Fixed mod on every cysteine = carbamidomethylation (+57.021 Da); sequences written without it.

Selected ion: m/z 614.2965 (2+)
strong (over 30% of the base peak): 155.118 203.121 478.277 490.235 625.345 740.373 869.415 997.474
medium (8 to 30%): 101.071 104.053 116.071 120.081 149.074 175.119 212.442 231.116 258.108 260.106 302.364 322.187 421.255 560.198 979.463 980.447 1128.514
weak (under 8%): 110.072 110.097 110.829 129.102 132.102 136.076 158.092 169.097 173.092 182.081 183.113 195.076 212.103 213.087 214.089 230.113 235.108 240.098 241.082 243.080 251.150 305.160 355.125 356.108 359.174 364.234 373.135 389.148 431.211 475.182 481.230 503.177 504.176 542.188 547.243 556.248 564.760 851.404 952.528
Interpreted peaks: [(175.12, "y1 +R"), (322.19, "y2 +F"), (421.26, "y3 +V"), (478.28, "y4 +G"), (625.35, "y5 +F"), (740.37, "y6 +D"), (869.42, "y7 +E"), (997.47, "y8 +Q"), (1128.51, "y9 +M"), (564.76, "y9(2+)"), (231.12, "b2 +VM"), (359.17, "b3 +Q"), (158.09, "y1-NH3"), (305.16, "y2-NH3"), (851.40, "y7-H2O"), (979.46, "y8-H2O"), (980.45, "y8-NH3"), (490.24, "y8-H2O(2+)"), (556.25, "y9-NH3(2+)"), (203.12, "a2"), (230.11, "internal QE-CO"), (240.10, "internal QE-H2O"), (258.11, "internal QE"), (260.11, "internal MQ"), (355.13, "internal QED-H2O"), (373.14, "internal QED"), (389.15, "internal MQE"), (504.18, "internal MQED"), (101.07, "imm. Q"), (104.05, "imm. M"), (120.08, "imm. F")]
First choice: VMQEDFGVFR
Confidence: very high
Molecular formula: C55H82N14O16S
Calculated monoisotopic mass: 1226.5754 Da
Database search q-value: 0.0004
Species: Legionella pneumophila
Precursor neutral mass: 1226.578 Da

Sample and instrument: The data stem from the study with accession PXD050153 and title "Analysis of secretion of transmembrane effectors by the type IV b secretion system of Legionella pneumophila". In terms of species, the sample is from Legionella pneumophila. Proteolytic enzyme: trypsin. Instrument and fragmentation method: Q Exactive, HCD.